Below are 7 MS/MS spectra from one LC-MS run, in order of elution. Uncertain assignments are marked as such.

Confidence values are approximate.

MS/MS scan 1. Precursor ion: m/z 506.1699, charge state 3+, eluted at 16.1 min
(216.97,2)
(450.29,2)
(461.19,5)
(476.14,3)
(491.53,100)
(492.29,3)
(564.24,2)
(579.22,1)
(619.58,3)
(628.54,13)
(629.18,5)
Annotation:
  564.24 y5
  628.54 y11(2+)
  476.14 y4-NH3
ID: TC(+57.02)VADESHAGC(+57.02)EK with an iron(III) ion in place of three protons (+52.911 Da) (unlocalised) (uncertain)

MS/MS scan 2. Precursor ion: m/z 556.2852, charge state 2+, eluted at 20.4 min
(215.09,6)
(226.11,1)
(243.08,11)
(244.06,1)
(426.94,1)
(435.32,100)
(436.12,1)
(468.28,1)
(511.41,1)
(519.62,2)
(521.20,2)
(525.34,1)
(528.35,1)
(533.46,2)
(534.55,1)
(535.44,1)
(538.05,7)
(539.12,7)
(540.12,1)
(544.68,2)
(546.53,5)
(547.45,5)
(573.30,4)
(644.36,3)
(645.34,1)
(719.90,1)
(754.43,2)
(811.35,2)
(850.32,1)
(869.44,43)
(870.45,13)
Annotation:
  573.30 y5
  644.36 y6 +A
  869.44 y8 +PQ
  435.32 y8(2+)
  243.08 b2 +IE
  521.20 b5-H2O
  215.09 a2
  547.45 p-H2O(2+)
  645.34 y6+i
  870.45 y8+i
ID: IEPQAPVDKD (probable)

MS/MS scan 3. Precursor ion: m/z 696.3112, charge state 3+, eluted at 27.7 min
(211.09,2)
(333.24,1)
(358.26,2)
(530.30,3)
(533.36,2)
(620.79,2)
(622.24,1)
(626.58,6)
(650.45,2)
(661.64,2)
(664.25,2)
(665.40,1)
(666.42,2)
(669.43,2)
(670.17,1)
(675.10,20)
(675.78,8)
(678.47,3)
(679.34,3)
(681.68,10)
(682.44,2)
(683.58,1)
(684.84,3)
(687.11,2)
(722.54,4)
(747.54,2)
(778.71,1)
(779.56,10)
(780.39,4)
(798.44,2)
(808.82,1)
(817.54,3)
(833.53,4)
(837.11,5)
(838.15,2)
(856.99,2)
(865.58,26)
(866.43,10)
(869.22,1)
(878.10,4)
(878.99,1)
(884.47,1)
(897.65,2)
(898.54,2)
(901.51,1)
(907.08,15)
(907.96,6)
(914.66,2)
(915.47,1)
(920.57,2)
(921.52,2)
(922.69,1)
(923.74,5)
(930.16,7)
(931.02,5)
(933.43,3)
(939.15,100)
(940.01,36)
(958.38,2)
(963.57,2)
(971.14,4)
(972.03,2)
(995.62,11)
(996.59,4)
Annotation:
  798.44 y6
  722.54 y12(2+)
  779.56 y13(2+) +N
  837.11 y14(2+) +D
  865.58 y15(2+) +G
  939.15 y16(2+) +F
  995.62 y17(2+) +L
  211.09 b2 +PL
  530.30 b5 +FGD
  878.10 b16(2+)
  971.14 b17(2+) +W
ID: PLFGDNGSGM(+15.99)HC(+57.02)HQSLWK (secure)

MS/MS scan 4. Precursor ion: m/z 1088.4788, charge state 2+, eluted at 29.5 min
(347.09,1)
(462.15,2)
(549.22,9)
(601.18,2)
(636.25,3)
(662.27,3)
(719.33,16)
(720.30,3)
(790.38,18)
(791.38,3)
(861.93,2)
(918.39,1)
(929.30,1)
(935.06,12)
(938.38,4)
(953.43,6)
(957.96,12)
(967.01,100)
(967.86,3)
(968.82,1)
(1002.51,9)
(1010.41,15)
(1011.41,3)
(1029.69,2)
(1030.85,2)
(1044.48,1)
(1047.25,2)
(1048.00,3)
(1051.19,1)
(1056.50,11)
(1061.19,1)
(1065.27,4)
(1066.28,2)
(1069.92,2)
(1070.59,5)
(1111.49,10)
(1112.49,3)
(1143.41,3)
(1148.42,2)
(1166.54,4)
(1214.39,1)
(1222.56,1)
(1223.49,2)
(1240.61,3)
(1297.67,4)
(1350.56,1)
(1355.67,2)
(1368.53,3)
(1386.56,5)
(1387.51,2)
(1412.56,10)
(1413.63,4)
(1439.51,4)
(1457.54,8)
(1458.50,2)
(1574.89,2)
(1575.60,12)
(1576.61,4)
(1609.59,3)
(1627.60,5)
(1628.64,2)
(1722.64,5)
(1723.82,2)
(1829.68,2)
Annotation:
  462.15 y4
  549.22 y5 +S
  662.27 y6 +L
  719.33 y7 +G
  790.38 y8 +A
  953.43 y9 +Y
  1010.41 y10 +G
  1111.49 y11 +T
  1240.61 y12 +E
  1412.56 y13 +D(+57.02)
  1575.60 y14 +Y
  1722.64 y15 +M(+15.99)
  861.93 y15(2+)
  967.01 y17(2+) +PL
  1002.51 y18(2+) +A
  1030.85 y19(2+) +G
  601.18 b6
  1065.27 b9 +YD(+57.02)E
  1166.54 b10 +T
  1386.56 b12 +GY
  1457.54 b13 +A
  1627.60 b15 +GL
  1829.68 b17 +SD
  1222.56 y12-H2O
  957.96 y17-H2O(2+)
  1047.25 b9-H2O
  1148.42 b10-H2O
  1368.53 b12-H2O
  1439.51 b13-H2O
  1609.59 b15-H2O
  720.30 y7+i
  791.38 y8+i
  1011.41 y10+i
  1066.28 b9+i
  1112.49 y11+i
  1387.51 b12+i
  1413.63 y13+i
  1458.50 b13+i
  1576.61 y14+i
  1628.64 b15+i
  1723.82 y15+i
ID: DGAPLM(+15.99)YD(+57.02)ETGYAGLSDTAR (uncertain) / DGAPLM(+15.99)YDE(+57.02)TGYAGLSDTAR (outside chance)

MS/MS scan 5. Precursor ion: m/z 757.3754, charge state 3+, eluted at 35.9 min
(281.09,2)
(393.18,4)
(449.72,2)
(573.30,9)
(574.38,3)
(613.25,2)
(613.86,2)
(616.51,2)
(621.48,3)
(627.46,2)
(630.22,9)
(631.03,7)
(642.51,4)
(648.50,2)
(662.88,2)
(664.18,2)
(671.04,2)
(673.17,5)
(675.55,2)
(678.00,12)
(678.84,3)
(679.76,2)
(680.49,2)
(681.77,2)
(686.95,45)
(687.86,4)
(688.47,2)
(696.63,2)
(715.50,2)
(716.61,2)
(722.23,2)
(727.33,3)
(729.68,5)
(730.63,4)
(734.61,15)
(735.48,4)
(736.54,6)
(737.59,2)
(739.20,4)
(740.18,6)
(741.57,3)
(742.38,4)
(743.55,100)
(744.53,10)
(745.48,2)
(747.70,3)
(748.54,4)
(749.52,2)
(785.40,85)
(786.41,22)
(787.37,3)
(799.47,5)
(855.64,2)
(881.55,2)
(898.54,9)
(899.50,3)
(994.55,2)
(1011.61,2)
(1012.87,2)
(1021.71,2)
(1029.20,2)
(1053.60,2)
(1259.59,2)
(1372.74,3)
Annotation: none
ID: no peptide assigned

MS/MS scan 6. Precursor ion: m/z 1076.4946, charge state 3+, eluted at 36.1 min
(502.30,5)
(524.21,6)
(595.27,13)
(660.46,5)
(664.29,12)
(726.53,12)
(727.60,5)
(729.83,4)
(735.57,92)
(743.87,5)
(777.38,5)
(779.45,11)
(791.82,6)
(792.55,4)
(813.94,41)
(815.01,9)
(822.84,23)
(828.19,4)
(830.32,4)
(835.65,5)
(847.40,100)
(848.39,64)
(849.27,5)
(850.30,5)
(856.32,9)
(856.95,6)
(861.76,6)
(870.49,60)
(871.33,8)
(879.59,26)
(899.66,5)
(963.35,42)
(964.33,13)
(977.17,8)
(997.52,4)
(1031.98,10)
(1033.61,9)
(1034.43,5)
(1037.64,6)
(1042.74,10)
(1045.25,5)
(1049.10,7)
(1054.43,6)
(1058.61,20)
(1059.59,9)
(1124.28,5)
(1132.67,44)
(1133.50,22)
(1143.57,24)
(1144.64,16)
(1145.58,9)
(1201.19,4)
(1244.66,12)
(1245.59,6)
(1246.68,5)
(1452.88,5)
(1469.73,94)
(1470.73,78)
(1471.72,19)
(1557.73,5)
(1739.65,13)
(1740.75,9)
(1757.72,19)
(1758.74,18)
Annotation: none
ID: no reliable match

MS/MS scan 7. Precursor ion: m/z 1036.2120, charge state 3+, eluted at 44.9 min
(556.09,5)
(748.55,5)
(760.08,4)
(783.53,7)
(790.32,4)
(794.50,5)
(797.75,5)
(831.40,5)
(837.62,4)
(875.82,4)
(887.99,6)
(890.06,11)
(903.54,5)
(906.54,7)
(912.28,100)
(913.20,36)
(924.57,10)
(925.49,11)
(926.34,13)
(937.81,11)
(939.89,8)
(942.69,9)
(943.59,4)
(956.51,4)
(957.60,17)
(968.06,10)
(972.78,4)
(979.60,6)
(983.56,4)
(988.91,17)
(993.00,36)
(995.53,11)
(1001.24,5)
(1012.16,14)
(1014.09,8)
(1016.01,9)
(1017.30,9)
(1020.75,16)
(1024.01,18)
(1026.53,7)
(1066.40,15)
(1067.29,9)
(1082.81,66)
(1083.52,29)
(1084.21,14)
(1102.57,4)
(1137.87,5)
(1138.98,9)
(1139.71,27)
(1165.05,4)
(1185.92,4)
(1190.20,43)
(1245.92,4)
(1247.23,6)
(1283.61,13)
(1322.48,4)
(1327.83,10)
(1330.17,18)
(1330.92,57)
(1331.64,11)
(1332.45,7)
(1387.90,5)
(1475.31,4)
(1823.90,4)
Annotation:
  903.54 y8
  1327.83 y12
  912.28 y16(2+)
  1082.81 y19(2+) +PED
  1138.98 y20(2+) +L
  831.40 y22(3+) +LT
  1330.17 y24(2+) +PA
  942.69 b10
  1283.61 b13 +PED
  890.06 b17(2+)
  924.57 b10-H2O
  925.49 b10-NH3 or y25(3+)
  943.59 b10+i
ID: SASSNPALTLPEDPREIPDVISQALSELR selected as M+1 (uncertain) / SASSNPALTLPEDPREIPDVISQ(+0.98)ALSELR (outside chance)

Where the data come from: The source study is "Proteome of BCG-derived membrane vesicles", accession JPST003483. The sample was prepared from Mycobacterium tuberculosis variant bovis BCG. Sample details: strain: BCG; material: membrane vesicles; extract: SDS-PAGE in-gel tryptic digest. The peptides result from digestion with trypsin. Measured on LTQ Orbitrap Velos Pro. Fragment masses are of low resolution, good to about 0.5 m/z.